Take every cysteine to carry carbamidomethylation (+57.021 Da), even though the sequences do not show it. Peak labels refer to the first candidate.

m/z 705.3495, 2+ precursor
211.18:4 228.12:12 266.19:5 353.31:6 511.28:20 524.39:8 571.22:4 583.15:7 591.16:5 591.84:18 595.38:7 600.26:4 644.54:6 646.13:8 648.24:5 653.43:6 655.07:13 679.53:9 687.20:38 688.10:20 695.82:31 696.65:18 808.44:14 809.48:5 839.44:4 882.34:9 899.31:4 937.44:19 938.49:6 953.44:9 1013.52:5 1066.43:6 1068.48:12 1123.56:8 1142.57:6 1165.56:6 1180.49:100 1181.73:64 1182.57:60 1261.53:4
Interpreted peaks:
y_2 266.19
y_3 353.31
y_5 511.28
y_8 839.44
y_9 953.44
y_10 1068.48
y_11 1182.57
y_11++ 591.84
y_12++ 648.24
b_2 228.12
b_5 571.22
b_8 899.31
y_11-NH3 1165.56
b_2-NH3 211.18
b_8-NH3 882.34
Sequences that fit:
1) NINDNNDVSASLK(+6) (0.99)
Precursor mass error: -3.2 ppm; Matched intensity: 30%; Cleavages seen: 8 of 12; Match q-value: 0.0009; Source protein: Eukaryotic translation initiation factor 3 subunit B (PRT1, P06103); Location: 588-600; Organism: Saccharomyces cerevisiae; Residues whose order the peaks leave open: N6-V8, S9-A10, L12-K13

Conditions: Species: Saccharomyces cerevisiae. Virgin G1 cells cell-surface biotinylated, one synchronized cycle with stable-isotope amino acid labelling of new proteins; mothers and daughters separated; proteins fractionated (24 fractions) and analysed by LC-MS/MS on LTQ Orbitrap. Sample details: run type: fraction series; material: mother cells; time: one synchronized cell cycle from virgin G1 cells; fraction: 3. The proteins had been digested by trypsin. For these measurements the instrument was LTQ Orbitrap. The fragment scans are low resolution (about ±0.5 m/z).